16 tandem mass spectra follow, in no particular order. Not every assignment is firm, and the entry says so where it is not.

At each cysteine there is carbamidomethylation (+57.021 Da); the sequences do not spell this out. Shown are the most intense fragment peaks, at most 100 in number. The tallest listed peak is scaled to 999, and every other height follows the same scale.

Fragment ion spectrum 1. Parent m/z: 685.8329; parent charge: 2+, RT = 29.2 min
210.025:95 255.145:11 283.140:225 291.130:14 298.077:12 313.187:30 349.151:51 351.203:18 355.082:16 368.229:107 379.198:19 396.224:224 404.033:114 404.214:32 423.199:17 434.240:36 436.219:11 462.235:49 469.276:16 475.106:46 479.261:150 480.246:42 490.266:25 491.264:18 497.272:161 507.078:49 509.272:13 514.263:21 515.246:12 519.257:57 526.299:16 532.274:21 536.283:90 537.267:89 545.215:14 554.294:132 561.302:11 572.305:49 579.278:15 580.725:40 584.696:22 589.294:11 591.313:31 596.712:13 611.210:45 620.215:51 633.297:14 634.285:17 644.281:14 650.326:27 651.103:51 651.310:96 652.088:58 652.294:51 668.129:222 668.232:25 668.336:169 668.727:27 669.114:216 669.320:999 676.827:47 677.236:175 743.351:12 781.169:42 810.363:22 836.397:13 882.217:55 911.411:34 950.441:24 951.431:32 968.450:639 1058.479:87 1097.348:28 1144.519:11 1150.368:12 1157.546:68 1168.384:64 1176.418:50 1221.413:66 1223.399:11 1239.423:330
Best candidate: NVVFTGNFDTEK (prob. 90%)
Formula: C61H91N15O21
Monoisotopic mass: 1369.6514 Da
Precursor mass error: -0.1 ppm
Intensity explained: 5%
Protein match: ATP-dependent helicase (dnaQ, A0A068DYF6)
Observed mass: 1369.651 Da
Ion assignments: 810.36 is y7, 911.41 is y8, 1058.48 is y9, 1157.55 is y10, 579.28 is y10 2+, 313.19 is b3, 561.30 is b5, 676.83 is precursor-H2O 2+

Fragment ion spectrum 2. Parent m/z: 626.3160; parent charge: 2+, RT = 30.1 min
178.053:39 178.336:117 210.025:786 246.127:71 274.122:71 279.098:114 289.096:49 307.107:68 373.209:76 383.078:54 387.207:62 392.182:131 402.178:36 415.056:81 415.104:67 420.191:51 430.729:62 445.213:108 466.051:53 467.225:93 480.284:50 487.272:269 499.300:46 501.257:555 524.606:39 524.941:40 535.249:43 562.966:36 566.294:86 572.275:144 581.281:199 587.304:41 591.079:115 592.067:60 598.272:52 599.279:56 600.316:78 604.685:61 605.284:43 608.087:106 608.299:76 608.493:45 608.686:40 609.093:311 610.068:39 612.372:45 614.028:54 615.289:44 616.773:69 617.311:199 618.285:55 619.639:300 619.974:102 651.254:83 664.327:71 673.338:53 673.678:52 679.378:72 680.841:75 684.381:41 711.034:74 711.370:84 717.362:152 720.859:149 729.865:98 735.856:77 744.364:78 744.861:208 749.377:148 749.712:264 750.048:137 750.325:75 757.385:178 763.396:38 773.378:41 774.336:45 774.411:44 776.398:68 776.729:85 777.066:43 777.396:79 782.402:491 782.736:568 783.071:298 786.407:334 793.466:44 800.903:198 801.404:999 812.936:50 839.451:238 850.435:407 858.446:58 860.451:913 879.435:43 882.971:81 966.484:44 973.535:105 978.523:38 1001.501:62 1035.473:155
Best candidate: YDLPVYQPEK (prob. 99%)
Formula: C59H86N12O18
Monoisotopic mass: 1250.6183 Da
Precursor mass error: -0.7 ppm
Intensity explained: 15%
Protein match: Methionyl-tRNA formyltransferase (fmt, P64136)
Observed mass: 1250.617 Da
Ion assignments: 373.21 is y3, 664.33 is y5, 763.40 is y6, 860.45 is y7, 430.73 is y7 2+, 973.54 is y8, 487.27 is y8 2+, 279.10 is b2, 392.18 is b3, 617.31 is precursor-H2O 2+

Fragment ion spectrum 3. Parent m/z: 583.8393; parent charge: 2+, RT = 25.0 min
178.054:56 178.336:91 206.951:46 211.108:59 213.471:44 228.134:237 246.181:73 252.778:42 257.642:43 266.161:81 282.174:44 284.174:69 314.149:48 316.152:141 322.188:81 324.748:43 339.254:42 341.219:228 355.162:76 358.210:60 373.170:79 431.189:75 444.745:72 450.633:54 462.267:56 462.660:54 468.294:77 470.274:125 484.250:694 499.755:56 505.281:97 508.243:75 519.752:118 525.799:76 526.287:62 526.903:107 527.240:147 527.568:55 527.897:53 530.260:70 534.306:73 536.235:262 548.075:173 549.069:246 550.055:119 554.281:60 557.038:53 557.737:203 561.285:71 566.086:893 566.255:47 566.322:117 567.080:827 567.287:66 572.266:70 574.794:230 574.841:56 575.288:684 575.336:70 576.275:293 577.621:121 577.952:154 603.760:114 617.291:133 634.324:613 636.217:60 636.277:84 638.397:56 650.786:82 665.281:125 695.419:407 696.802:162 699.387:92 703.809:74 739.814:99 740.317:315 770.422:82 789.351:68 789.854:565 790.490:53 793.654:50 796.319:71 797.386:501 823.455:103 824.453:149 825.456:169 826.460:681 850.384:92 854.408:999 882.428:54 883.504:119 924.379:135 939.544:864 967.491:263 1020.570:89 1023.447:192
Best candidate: VQIMGGIAIHK (prob. 99%)
Formula: C52H91N15O13S
Monoisotopic mass: 1165.6641 Da
Precursor mass error: -0.1 ppm
Intensity explained: 21%
Protein match: Protein translocase subunit SecA 1 (secA1, Q99VM2)
Observed mass: 1165.664 Da
Ion assignments: 284.17 is y2, 468.29 is y4, 638.40 is y6, 695.42 is y7, 826.46 is y8, 939.54 is y9, 470.27 is y9 2+, 534.31 is y10 2+, 228.13 is b2, 341.22 is b3, 699.39 is b7, 770.42 is b8, 883.50 is b9, 1020.57 is b10, 266.16 is y2-H2O, 211.11 is b2-NH3, 322.19 is internal AIH

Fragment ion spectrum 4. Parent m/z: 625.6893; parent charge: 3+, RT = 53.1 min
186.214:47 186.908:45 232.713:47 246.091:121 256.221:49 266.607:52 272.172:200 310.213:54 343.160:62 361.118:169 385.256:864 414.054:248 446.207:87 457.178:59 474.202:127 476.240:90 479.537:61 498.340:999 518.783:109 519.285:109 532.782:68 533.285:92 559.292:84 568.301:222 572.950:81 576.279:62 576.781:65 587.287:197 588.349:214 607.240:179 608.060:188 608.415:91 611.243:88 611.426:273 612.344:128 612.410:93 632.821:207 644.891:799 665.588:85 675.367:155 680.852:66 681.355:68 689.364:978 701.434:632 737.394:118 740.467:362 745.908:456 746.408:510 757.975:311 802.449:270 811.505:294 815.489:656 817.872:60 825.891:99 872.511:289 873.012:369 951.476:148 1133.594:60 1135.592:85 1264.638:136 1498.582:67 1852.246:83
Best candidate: MNDLIINHIAELILPR (prob. 99%)
Formula: C84H143N23O23S
Monoisotopic mass: 1874.0448 Da
Precursor mass error: +0.7 ppm
Intensity explained: 81%
Observed mass: 1874.046 Da
Ion assignments: 272.17 is y2, 385.26 is y3, 498.34 is y4, 611.43 is y5, 740.47 is y6, 811.51 is y7, 588.35 is y10 2+, 644.89 is y11 2+, 701.43 is y12 2+, 757.98 is y13 2+, 815.49 is y14 2+, 872.51 is y15 2+, 246.09 is b2, 361.12 is b3, 474.20 is b4, 587.29 is b5, 951.48 is b8, 476.24 is b8 2+, 532.78 is b9 2+, 1135.59 is b10, 568.30 is b10 2+, 1264.64 is b11, 632.82 is b11 2+, 689.36 is b12 2+, 745.91 is b13 2+, 802.45 is b14 2+, 457.18 is b4-NH3, 559.29 is b10-H2O 2+, 680.85 is b12-NH3 2+, 737.39 is b13-NH3 2+, 446.21 is a4, 343.16 is internal NDL, 681.36 is b12-NH3 2+ M+1, 746.41 is b13 2+ M+1, 873.01 is y15 2+ M+1

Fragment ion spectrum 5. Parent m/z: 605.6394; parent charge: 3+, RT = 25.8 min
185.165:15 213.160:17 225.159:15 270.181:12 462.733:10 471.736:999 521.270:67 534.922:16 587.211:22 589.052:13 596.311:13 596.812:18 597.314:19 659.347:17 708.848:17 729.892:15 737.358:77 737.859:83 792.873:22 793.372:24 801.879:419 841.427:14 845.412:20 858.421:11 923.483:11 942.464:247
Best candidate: VIEGYQEIIHNESQR (prob. 90%)
Formula: C78H123N23O27
Monoisotopic mass: 1813.8959 Da
Precursor mass error: +0.3 ppm
Intensity explained: 32%
Protein match: Thymidylate kinase (tmk, P65248)
Observed mass: 1813.896 Da
Ion assignments: 708.85 is y11 2+, 737.36 is y12 2+, 801.88 is y13 2+, 534.92 is y13 3+, 858.42 is y14 2+, 213.16 is b2, 792.87 is y13-H2O 2+, 793.37 is y13-NH3 2+, 185.17 is a2, 737.86 is y12 2+ M+1

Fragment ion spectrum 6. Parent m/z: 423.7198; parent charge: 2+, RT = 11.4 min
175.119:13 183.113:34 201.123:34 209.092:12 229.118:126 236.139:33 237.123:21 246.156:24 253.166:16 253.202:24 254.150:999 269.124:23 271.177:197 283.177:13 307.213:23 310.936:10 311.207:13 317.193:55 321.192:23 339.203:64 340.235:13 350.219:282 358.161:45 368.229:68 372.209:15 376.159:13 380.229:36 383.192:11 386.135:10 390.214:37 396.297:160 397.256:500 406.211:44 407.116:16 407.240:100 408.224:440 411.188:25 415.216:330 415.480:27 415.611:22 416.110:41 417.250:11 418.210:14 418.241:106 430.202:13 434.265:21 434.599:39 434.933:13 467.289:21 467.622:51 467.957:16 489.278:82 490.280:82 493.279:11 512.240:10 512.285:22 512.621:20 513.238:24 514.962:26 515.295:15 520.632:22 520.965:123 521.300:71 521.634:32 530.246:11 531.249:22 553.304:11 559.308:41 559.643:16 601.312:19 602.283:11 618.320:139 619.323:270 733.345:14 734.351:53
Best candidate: LDEATAAR (prob. 90%)
Formula: C34H59N11O14
Monoisotopic mass: 845.4243 Da
Precursor mass error: +0.9 ppm
Intensity explained: 13%
Protein match: Probable glycine dehydrogenase (decarboxylating) subunit 2 (gcvPB, P64219)
Observed mass: 845.425 Da
Ion assignments: 175.12 is y1, 246.16 is y2, 317.19 is y3, 418.24 is y4, 489.28 is y5, 618.32 is y6, 733.35 is y7, 229.12 is b2, 358.16 is b3, 530.25 is b5, 236.14 is y5-H2O 2+, 411.19 is b4-H2O, 512.24 is b5-H2O, 201.12 is a2

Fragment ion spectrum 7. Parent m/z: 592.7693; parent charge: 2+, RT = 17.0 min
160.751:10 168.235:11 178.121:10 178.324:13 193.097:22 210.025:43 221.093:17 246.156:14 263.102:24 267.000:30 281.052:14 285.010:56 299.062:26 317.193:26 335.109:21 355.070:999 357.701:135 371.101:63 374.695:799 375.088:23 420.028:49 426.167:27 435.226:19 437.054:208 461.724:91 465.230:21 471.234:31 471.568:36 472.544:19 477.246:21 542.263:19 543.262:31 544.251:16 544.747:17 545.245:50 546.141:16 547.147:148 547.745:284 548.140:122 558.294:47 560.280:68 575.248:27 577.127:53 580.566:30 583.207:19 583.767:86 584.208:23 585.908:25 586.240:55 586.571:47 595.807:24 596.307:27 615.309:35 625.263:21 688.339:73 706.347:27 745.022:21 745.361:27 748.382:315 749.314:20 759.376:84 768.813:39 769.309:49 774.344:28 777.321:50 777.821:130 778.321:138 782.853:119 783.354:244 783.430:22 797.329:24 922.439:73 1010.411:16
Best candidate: FDYAQNEAAR (prob. 90%)
Formula: C51H73N15O18
Monoisotopic mass: 1183.5258 Da
Precursor mass error: -1.5 ppm
Intensity explained: 10%
Observed mass: 1183.524 Da
Ion assignments: 246.16 is y2, 317.19 is y3, 560.28 is y5, 688.34 is y6, 759.38 is y7, 922.44 is y8, 461.72 is y8 2+, 263.10 is b2, 426.17 is b3, 625.26 is b5, 583.77 is precursor-H2O 2+

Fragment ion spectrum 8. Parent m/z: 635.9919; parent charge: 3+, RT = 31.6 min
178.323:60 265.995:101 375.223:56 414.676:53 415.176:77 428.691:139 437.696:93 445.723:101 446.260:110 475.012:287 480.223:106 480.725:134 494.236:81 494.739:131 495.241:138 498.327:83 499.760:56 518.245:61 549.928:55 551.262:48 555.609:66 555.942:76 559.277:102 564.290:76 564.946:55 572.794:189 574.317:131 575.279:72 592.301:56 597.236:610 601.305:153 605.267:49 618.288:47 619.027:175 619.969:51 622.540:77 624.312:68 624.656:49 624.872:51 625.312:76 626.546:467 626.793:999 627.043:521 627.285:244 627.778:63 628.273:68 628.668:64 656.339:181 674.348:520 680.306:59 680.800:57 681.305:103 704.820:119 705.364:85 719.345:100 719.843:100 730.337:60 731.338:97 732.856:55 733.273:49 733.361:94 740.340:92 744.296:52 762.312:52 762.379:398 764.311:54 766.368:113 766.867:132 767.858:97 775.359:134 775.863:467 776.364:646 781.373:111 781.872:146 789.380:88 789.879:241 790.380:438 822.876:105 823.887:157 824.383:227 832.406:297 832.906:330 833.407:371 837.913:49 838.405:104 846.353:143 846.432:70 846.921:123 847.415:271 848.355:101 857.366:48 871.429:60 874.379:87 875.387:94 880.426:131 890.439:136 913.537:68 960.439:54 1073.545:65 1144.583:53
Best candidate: VLTIAGSDTSAGAGMQADLK (prob. 99%)
Formula: C79H136N22O30S
Monoisotopic mass: 1904.9513 Da
Precursor mass error: +1.3 ppm
Intensity explained: 12%
Observed mass: 1904.954 Da
Ion assignments: 375.22 is y3, 446.26 is y4, 574.32 is y5, 705.36 is y6, 762.38 is y7, 890.44 is y9, 445.72 is y9 2+, 575.28 is y12 2+, 704.82 is y15 2+, 740.34 is y16 2+, 498.33 is b5, 1073.55 is b12, 1144.58 is b13, 731.34 is y16-H2O 2+, 838.41 is y18-H2O 2+

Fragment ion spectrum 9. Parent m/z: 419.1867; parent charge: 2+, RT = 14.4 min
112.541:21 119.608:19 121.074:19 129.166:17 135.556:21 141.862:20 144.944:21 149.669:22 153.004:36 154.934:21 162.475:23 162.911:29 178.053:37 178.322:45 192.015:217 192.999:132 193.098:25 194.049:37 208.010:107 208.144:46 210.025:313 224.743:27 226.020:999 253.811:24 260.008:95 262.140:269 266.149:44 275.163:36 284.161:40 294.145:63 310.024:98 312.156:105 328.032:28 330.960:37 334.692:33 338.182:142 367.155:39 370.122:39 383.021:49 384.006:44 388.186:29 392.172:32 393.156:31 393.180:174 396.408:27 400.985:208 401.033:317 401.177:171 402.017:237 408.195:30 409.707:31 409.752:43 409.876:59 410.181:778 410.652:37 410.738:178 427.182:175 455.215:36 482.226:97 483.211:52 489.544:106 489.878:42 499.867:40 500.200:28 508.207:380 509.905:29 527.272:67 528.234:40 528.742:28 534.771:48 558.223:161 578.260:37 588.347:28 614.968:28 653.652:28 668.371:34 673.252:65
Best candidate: ESIDMDK (prob. 80%)
Observed mass: 836.359 Da
Ion assignments: 262.14 is y2, 393.18 is y3, 508.21 is y4, 312.16 is b3-H2O, 427.18 is b4-H2O, 558.22 is b5-H2O, 673.25 is b6-H2O, 410.18 is precursor-H2O 2+

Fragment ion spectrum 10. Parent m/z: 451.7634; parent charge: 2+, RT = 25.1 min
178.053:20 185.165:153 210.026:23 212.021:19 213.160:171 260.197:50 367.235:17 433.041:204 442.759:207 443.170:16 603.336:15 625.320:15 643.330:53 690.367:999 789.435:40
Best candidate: IVSDLDLK (prob. 99%)
Formula: C40H71N9O14
Monoisotopic mass: 901.5120 Da
Precursor mass error: +0.2 ppm
Intensity explained: 85%
Observed mass: 901.512 Da
Ion assignments: 260.20 is y2, 603.34 is y5, 690.37 is y6, 789.44 is y7, 213.16 is b2, 643.33 is b6, 625.32 is b6-H2O, 185.17 is a2, 442.76 is precursor-H2O 2+

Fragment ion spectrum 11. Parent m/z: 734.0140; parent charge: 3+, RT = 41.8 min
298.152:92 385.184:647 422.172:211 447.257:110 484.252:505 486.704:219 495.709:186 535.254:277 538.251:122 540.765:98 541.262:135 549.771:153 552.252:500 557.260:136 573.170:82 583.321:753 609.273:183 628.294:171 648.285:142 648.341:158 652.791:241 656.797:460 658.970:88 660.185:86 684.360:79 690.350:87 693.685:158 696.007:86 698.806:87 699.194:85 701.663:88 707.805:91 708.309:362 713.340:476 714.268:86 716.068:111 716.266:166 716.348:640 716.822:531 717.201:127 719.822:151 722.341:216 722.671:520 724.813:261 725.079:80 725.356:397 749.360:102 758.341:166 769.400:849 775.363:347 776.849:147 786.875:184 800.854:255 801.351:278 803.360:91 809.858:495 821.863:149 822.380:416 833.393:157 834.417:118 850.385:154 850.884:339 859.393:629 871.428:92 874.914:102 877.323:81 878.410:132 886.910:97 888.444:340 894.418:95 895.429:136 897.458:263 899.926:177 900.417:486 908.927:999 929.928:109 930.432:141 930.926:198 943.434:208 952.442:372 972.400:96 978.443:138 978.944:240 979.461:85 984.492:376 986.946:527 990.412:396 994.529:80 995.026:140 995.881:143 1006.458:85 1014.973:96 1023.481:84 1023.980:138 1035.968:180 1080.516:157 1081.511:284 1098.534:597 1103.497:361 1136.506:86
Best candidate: VNEDVAFITDNGNYILDCK (prob. 90%)
Formula: C95H146N24O34S
Monoisotopic mass: 2199.0154 Da
Precursor mass error: +2.2 ppm
Intensity explained: 13%
Protein match: Ribose-5-phosphate isomerase A (rpiA, P66694)
Observed mass: 2199.020 Da
Ion assignments: 422.17 is y3, 535.25 is y4, 648.34 is y5, 656.80 is y11 2+, 713.34 is y12 2+, 786.88 is y13 2+, 557.26 is b5, 628.29 is b6, 775.36 is b7, 888.44 is b8, 648.29 is y11-NH3 2+, 758.34 is b7-NH3, 871.43 is b8-NH3

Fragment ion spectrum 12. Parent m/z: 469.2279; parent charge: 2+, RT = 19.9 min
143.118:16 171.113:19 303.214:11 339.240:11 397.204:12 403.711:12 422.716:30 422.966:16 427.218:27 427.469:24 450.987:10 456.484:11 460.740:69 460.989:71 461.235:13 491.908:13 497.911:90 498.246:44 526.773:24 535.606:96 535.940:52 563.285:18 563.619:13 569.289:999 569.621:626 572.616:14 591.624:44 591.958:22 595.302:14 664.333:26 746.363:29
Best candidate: ICIMSEGK (prob. 60%)
Observed mass: 936.441 Da
Ion assignments: 664.33 is y6

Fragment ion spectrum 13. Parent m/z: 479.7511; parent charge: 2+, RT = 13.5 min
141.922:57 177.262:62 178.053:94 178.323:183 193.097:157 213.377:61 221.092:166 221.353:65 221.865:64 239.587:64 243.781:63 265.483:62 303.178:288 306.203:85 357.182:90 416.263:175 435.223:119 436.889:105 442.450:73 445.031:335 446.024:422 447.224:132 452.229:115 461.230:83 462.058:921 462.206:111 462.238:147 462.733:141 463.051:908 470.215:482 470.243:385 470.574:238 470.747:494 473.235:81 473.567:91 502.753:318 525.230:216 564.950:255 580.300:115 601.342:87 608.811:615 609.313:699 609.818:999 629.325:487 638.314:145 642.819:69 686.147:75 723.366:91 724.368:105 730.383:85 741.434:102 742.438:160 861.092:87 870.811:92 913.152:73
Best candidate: EVENAIQR (prob. 90%)
Formula: C39H67N13O15
Monoisotopic mass: 957.4880 Da
Precursor mass error: -0.3 ppm
Intensity explained: 13%
Protein match: DNA translocase FtsK (ftsK, P64164)
Observed mass: 957.488 Da
Ion assignments: 303.18 is y2, 416.26 is y3, 601.34 is y5, 730.38 is y6, 357.18 is y6-NH3 2+, 525.23 is b5-H2O, 638.31 is b6-H2O, 470.75 is precursor-H2O 2+

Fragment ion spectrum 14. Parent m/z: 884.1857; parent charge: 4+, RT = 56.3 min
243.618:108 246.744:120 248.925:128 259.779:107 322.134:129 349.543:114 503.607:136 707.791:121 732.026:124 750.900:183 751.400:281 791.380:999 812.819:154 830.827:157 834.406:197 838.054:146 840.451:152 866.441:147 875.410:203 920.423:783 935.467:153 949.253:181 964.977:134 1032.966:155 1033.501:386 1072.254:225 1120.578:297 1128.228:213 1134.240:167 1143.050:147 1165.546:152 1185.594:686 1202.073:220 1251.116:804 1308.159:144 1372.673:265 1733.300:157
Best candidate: LLDFGVHPPTIYFPLNVEEGMMIEPTETESK (prob. 60%)
Observed mass: 3532.714 Da
Ion assignments: 791.38 is y7, 920.42 is y8, 1033.50 is y9, 750.90 is b13 2+, 1185.59 is b21 2+, 1251.12 is b22 2+, 751.40 is b13 2+ M+1

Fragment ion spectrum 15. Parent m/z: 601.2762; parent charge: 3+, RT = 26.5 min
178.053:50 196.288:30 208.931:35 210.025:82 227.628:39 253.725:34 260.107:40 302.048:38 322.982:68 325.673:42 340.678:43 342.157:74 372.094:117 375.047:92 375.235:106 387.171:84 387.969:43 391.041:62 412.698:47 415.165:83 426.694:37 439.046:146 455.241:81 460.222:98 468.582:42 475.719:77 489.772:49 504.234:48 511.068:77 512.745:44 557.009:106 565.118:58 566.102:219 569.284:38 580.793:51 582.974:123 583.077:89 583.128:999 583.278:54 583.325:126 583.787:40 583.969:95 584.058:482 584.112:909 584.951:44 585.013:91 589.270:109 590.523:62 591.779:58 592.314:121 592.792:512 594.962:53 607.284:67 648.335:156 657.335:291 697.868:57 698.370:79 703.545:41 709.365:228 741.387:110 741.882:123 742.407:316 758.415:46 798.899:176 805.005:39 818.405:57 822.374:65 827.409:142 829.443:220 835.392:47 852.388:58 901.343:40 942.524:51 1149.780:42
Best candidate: EFYGQNIQQSPDYGR (prob. 60%)
Observed mass: 1800.807 Da
Ion assignments: 607.28 is y5, 822.37 is y7, 475.72 is y8 2+, 852.39 is b7, 589.27 is y5-H2O

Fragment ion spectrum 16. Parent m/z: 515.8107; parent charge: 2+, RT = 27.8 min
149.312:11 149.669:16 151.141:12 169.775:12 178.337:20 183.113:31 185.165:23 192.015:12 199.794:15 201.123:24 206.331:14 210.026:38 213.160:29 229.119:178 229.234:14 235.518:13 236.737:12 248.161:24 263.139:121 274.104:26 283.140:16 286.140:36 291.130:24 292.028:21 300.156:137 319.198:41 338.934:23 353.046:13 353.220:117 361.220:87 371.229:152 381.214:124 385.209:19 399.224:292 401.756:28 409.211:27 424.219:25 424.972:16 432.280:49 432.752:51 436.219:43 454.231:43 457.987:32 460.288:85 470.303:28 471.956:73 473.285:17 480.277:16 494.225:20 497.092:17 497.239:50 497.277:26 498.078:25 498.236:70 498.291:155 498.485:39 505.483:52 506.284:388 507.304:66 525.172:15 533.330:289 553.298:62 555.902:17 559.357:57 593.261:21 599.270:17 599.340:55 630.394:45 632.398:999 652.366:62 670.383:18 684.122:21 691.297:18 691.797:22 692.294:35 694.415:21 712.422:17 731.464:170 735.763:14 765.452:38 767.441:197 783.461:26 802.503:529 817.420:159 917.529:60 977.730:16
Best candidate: LDAVVTIATK (prob. 99%)
Formula: C46H83N11O15
Monoisotopic mass: 1029.6070 Da
Precursor mass error: -0.2 ppm
Intensity explained: 56%
Observed mass: 1029.607 Da
Ion assignments: 248.16 is y2, 319.20 is y3, 432.28 is y4, 533.33 is y5, 632.40 is y6, 731.46 is y7, 802.50 is y8, 401.76 is y8 2+, 917.53 is y9, 229.12 is b2, 300.16 is b3, 399.22 is b4, 498.29 is b5, 599.34 is b6, 712.42 is b7, 783.46 is b8, 381.21 is b4-H2O, 480.28 is b5-H2O, 694.42 is b7-H2O, 765.45 is b8-H2O, 201.12 is a2, 371.23 is a4, 286.14 is internal DAV, 385.21 is internal DAVV

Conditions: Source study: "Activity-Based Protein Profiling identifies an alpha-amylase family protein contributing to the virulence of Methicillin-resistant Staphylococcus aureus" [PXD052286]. This one is from Staphylococcus aureus. Experimental condition: strain: USA300 JE2; material: cells; medium: tryptic soy agar with 100 mM MgCl2; time: 24 h growth; extract: streptavidin enrichment of probe-labelled proteins. The proteins were cleaved with trypsin. For these measurements the instrument was LTQ Orbitrap and fragmentation was done by CID.